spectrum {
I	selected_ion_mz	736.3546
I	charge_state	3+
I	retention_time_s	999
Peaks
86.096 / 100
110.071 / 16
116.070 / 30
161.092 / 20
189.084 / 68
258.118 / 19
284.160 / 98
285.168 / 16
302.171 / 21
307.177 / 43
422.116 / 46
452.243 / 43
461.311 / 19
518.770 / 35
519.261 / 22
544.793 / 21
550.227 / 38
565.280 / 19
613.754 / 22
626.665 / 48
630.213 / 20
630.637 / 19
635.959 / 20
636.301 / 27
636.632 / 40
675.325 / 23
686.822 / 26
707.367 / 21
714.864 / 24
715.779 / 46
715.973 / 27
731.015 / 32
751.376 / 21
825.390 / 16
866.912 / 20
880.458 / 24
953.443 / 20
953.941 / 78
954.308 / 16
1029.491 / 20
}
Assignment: STIPDHEAPGWHQLYHYR
ID confidence: toss-up, 60%
Next best: something else (toss-up, 40%)
Precursor neutral mass: 2206.042 Da
Fragment annotation: 86.096 immonium L/I, 110.071 immonium H, 161.092 a2, 189.084 b2, 284.160 b3-H2O, 302.171 b3, 550.227 internal-PDHEA, 635.959 y15 3+, 751.376 y5, 866.912 b15 2+, 953.443 y15 2+

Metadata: The sample was obtained from Equus caballus. Proteins were proteolysed with trypsin. MS/MS fragmentation: CID.